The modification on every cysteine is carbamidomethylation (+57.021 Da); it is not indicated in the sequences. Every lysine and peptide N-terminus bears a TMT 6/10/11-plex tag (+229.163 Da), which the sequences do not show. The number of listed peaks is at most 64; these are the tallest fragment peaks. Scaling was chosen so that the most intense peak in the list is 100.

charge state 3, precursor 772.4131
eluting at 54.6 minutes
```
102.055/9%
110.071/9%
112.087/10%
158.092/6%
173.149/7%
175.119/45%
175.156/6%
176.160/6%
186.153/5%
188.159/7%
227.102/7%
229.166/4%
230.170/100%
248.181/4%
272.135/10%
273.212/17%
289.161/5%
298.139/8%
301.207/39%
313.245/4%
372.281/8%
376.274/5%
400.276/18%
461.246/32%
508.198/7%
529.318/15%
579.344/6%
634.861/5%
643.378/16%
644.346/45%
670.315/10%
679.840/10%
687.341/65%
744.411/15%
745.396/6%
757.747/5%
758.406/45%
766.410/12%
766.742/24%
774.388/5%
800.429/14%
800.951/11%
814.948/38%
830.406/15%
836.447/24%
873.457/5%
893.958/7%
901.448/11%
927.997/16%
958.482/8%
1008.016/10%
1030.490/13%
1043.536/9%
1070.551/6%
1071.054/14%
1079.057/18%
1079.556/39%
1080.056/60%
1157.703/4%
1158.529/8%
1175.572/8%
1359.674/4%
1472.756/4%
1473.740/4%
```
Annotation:
102.06 → imm. E
112.09 → imm. R-NH3
158.09 → y1-NH3+
175.12 → y1+
227.10 → PE internal
230.17 → tag ion
272.14 → y2-NH3+
273.21 → a1+
289.16 → y2+
298.14 → PEA internal
301.21 → b1+
372.28 → a2+
400.28 → b2+
461.25 → y4+
529.32 → b3+
579.34 → y8++
634.86 → y9-NH3++
643.38 → y9++
644.35 → b4+
670.32 → y6-NH3+
687.34 → y6+
758.41 → b10++
766.41 → parent-H2O+++
766.74 → parent-NH3+++
800.43 → y7+
814.95 → b11++
830.41 → b6+
836.45 → y13++
873.46 → a7+
893.96 → y14++
901.45 → b7+
928.00 → b13++
958.48 → y15++
1008.02 → y16++
1030.49 → b8+
1071.05 → b16++
Matches:
1. AVEDEGAEQKIPEATNR - very strong
PTMs: only the fixed ones | Formula: C92[13C]8H165N25[15N]2O35 | Monoisotopic mass: 2314.2170 Da | Order not fixed by the main ion series: E5-G6, P12-E13, A14-T15

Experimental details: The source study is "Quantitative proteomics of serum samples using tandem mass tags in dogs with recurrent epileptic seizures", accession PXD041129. Organism(s): Canis lupus. Experimental condition: material: serum. Protease for the digest: trypsin. Instrument used: Q Exactive.